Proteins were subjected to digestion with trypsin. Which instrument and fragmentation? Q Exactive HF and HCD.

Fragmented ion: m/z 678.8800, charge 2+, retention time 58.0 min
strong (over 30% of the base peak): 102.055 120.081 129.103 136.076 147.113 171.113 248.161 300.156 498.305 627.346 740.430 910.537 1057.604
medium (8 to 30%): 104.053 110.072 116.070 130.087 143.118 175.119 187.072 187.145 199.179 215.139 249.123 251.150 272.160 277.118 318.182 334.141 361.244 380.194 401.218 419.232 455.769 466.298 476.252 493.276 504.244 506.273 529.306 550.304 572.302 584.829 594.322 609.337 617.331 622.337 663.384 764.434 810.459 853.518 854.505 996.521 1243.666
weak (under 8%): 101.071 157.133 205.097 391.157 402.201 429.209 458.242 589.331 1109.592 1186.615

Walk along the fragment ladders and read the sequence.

A neutral mass of 1355.745 Da follows from the precursor at m/z 678.8800 with charge 2+.

Beginning at water plus a proton (19.018), read the y ions from the C-terminus:
y1 147.113: +128.095 = K
y2 248.161: +101.048 = T
y3 361.244: +113.083 = L/I
y4 498.305: +137.061 = H
y5 627.346: +129.041 = E
y6 740.430: +113.084 = L/I
y7 853.518: +113.088 = L/I
y8 910.537: +57.019 = G
y9 1057.604: +147.067 = F
y ion 1243.666: +186.062 = a mass that would fit W, or A + D, or E + G
Last y -> MH+ (whole peptide): 113.09 = L/I

b ladder, starting at 1.007 for a proton, read from the N-terminus:
b2 171.113: +170.106 = a mass that would fit A + V, or G + L/I
b3 300.156: +129.043 = E
b5 504.244: +204.088 = a mass that would fit F + G
b6 617.331: +113.087 = L/I
b ion 996.521: +379.190 = a gap (residues unknown)
b ion 1109.592: +113.071 = L/I
The gap from the last b ion to the whole peptide (MH+, less water) is 229.15, which corresponds to a mass that would fit K + T

From b 171.113, y 1243.666 and the neutral mass: 57.02 = G

Calculated mass 1355.745 Da; matched peptide LGEFGLIEHLTK. The ladders do not distinguish L from I.

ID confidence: 0.99
Peak identities:
102.055,imm. E
110.072,imm. H
120.081,imm. F
129.103,y1-H2O
130.087,y1-NH3
143.118,a2
147.113,y1
171.113,b2
187.072,internal-GE
187.145,internal-LT-CO
205.097,internal-FG
215.139,internal-LT
248.161,y2
249.123,internal-EF-CO
251.150,internal-HL
272.160,a3
277.118,internal-EF
300.156,b3
318.182,internal-FGL
334.141,internal-GEF
361.244,y3
380.194,internal-IEH
429.209,b4-H2O
455.769,y8 2+
476.252,a5
493.276,internal-LIEH
498.305,y4
504.244,b5
529.306,y9 2+
584.829,y10-H2O 2+
589.331,a6
609.337,y5-H2O
617.331,b6
622.337,y11 2+
627.346,y5
740.430,y6
853.518,y7
910.537,y8
996.521,b9
1057.604,y9
1109.592,b10
1243.666,y11